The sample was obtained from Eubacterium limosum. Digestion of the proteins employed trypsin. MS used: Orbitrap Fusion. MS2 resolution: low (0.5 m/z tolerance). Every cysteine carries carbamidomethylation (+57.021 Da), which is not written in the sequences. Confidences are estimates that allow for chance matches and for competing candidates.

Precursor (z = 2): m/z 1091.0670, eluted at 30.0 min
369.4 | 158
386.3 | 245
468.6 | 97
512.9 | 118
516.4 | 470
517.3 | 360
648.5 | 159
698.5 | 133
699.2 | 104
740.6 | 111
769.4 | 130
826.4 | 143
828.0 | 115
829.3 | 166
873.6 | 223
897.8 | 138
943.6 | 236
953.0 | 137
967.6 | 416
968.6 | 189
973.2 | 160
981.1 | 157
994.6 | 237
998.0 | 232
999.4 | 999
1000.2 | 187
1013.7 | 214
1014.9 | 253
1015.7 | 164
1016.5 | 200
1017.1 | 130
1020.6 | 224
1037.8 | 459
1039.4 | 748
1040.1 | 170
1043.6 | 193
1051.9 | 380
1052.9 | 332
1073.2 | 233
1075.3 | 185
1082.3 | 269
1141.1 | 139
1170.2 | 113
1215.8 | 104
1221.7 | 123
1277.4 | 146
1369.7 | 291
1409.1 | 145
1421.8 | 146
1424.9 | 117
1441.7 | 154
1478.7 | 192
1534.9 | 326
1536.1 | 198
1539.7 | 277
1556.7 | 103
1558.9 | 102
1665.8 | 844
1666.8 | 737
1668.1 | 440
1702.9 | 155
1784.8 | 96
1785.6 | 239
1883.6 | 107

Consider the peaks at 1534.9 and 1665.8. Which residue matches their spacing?
Subtraction gives 130.9, which matches the residue mass of methionine (M) (131.0).

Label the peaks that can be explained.
516.4 y5; 1441.7 y13; 1556.7 y14 +D; 1784.8 y16 +VE; 999.4 y18++ +IV; 740.6 b7; 967.6 b9 +NI; 1421.8 b13; 1534.9 b14 +I; 1665.8 b15 +M; 994.6 y9-H2O; 1539.7 y14-NH3; 369.4 a4; 826.4 a8; 1082.3 precursor-H2O++; 968.6 b9 isotope; 1666.8 b15 isotope

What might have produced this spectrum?
ALIVVEDNITTDHIMPSNAK
Confidence: near certain

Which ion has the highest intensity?
m/z 999.4 is due to y18++, that is, the last 18 residues (IVVEDNITTDHIMPSNAK), charge 2+.

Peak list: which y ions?
y5, y13, y14, y16 and y18.

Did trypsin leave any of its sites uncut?
Zero missed sites.

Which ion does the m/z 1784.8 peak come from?
The peak at m/z 1784.8 is y16: the last 16 residues (VEDNITTDHIMPSNAK), charge 1+.